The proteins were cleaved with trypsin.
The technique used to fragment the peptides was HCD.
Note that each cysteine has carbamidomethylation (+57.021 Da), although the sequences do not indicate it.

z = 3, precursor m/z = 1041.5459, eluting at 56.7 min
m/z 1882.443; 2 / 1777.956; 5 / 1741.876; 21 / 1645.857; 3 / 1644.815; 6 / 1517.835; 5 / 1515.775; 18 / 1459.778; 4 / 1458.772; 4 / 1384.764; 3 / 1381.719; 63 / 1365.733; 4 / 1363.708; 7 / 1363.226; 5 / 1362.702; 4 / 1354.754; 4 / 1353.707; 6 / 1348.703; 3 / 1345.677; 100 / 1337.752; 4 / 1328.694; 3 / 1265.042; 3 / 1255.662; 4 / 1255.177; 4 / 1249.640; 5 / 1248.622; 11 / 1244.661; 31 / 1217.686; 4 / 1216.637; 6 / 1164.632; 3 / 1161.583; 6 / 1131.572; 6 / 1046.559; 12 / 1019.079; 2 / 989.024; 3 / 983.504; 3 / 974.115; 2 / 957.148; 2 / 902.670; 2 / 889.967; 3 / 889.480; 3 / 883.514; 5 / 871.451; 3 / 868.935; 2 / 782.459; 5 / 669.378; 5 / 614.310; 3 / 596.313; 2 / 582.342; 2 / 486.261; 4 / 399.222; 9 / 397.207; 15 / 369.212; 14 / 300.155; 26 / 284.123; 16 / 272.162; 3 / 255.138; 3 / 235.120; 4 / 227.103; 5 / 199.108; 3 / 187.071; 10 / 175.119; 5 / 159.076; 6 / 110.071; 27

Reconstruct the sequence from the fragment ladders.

The neutral mass calculated from the precursor m/z 1041.5459 and charge 3+ is 3121.616 Da.

We read the y series from the C-terminus, starting from water plus a proton (19.018):
y1 175.119: +156.101 = R
y ion 582.342: +407.223 = a gap of unknown composition
y ion 669.378: +87.036 = S
y ion 782.459: +113.081 = L/I
y ion 883.514: +101.055 = T
y ion 1046.559: +163.045 = Y
y ion 1161.583: +115.024 = D
y ion 1248.622: +87.039 = S
y ion 1345.677: +97.055 = P
y ion 1458.772: +113.095 = L/I
y ion 1515.775: +57.003 = G
y ion 1644.815: +129.040 = E
y ion 1741.876: +97.061 = P
The whole peptide (MH+) lies 1380.75 above the last y ion, matching a gap of unknown composition

Here is the b series, read from the N-terminus and starting from a proton (1.007):
b ion 187.071: +186.064 = a gap that may be W, or A + D, or E + G (this step gives no order)
b ion 300.155: +113.084 = L/I
b ion 399.222: +99.067 = V
b ion 486.261: +87.039 = S
b ion 614.310: +128.049 = Q
b ion 1131.572: +517.262 = a gap of unknown composition
b ion 1244.661: +113.089 = L/I
b ion 1381.719: +137.058 = H

Combined: [186.064 Da]LVSQ[517.262 Da]LHPEGLPSDYTLS[407.223 Da]R. These steps give only the mass of each gap. Mass does not tell L from I, so L stands for either.

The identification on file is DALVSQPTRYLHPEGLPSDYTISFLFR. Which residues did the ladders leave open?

Gap 186.064 -> DA (186.064)
Gap 517.262 -> PTRY (517.265)
Gap 407.223 -> FLF (407.221)
Total: 3121.587 Da calculated, 3121.616 Da from the precursor.

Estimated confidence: 99%
Interpreted peaks:
Imm-H: 110.071
a2: 159.076
y1: 175.119
b2: 187.071
internal-PT: 199.108
internal-PE: 227.103
internal-HP: 235.120
a3: 272.162
internal-PEG: 284.123
b3: 300.155
internal-PEGL: 397.207
b4: 399.222
b5: 486.261
y4: 582.342
b6-H2O: 596.313
b6: 614.310
y5: 669.378
y6: 782.459
y15++: 871.451
y7: 883.514
b16++: 889.480
y8: 1046.559
b10: 1131.572
y9: 1161.583
b11: 1244.661
y10: 1248.622
y11: 1345.677
y23-H2O++: 1353.707
y23++: 1362.702
b12-H2O: 1363.708
b12: 1381.719
y12: 1458.772
y25-H2O++: 1459.778
y13: 1515.775
y14: 1644.815
y15: 1741.876
b16: 1777.956